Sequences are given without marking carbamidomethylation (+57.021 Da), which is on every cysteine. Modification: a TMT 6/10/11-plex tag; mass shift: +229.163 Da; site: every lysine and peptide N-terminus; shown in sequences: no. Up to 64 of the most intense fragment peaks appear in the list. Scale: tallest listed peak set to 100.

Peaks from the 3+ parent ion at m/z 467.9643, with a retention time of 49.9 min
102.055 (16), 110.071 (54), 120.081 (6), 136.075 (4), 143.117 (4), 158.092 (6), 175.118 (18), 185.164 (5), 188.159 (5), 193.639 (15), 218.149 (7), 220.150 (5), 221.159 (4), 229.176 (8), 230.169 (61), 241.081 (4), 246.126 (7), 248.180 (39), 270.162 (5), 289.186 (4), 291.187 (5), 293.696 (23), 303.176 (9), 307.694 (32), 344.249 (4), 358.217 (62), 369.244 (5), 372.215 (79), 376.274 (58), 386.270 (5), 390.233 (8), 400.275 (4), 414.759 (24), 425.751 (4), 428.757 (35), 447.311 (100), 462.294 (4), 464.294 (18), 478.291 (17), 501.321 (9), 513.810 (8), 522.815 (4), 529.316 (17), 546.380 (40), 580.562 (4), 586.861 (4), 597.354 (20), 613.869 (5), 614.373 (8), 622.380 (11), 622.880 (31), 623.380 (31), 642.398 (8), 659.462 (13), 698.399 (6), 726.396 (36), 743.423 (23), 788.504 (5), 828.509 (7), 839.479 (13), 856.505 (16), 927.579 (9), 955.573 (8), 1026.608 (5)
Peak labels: y1 +K (376.27), y2 +A (447.31), y3 +V (546.38), y4 +L (659.46), y5 +E (788.50), b1 +R (386.27), b1^2 (193.64), b3^2 +VE (307.69), b4 +E (743.42), b4^2 (372.22), b5 +L (856.51), b5^2 (428.76), b6 +V (955.57), b6^2 (478.29), b7 +A (1026.61), b7^2 (513.81), b3-NH3 (597.35), b4-NH3 (726.40), b5-NH3 (839.48), a5 (828.51), a6 (927.58), E immonium (102.06), intact tag (230.17)
Call: RVEELVAK, 0.99
PTMs: only the fixed ones
Chemical formula: C57[13C]8H114N14[15N]2O17
Calculated monoisotopic mass: 1400.8757 Da
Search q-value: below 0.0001
Protein match: Arginine and glutamate-rich protein 1 (Arglu1, Q3UL36)
Protein's organism: Mus musculus
Observed mass: 1400.871 Da
Order not shown by the fragments: V2-E3

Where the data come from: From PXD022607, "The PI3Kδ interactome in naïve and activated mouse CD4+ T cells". Sample organism: Mus musculus. Proteins were digested with trypsin. These are HCD spectra acquired on Q Exactive Plus.